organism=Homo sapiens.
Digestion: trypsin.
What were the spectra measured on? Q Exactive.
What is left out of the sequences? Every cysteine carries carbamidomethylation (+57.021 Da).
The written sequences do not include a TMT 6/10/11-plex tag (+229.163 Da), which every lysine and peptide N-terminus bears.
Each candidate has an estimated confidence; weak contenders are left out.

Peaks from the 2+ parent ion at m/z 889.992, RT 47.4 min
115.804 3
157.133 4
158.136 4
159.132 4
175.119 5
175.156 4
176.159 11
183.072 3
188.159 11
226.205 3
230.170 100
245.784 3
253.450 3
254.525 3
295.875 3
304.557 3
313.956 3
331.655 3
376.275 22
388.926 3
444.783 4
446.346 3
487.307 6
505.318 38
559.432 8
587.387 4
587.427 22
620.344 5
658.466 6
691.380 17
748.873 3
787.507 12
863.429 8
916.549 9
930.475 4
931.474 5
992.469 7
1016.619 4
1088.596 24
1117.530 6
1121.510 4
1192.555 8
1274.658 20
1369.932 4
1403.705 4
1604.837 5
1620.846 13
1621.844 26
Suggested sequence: KAEEGDADEK, very high
Backbone bonds with an ion: 8 of 9
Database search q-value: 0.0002
Source protein: 17S U2 SnRNP complex component HTATSF1 (HTATSF1, O43719)
Organism: Homo sapiens
Observed mass: 1777.969 Da
Order not shown by the fragments: G5-D6
Identified fragments:
m/z 230.170: cleaved tag
m/z 376.275: y(1)
m/z 487.307: y(2)-H2O
m/z 505.318: y(2)
m/z 559.432: a(1)
m/z 587.427: b(1)
m/z 620.344: y(3)
m/z 658.466: b(2)
m/z 691.380: y(4)
m/z 787.507: b(3)
m/z 863.429: y(6)
m/z 916.549: b(4)
m/z 992.469: y(7)
m/z 1088.596: b(6)
m/z 1121.510: y(8)
m/z 1192.555: y(9)
m/z 1274.658: b(8)
m/z 1403.705: b(9)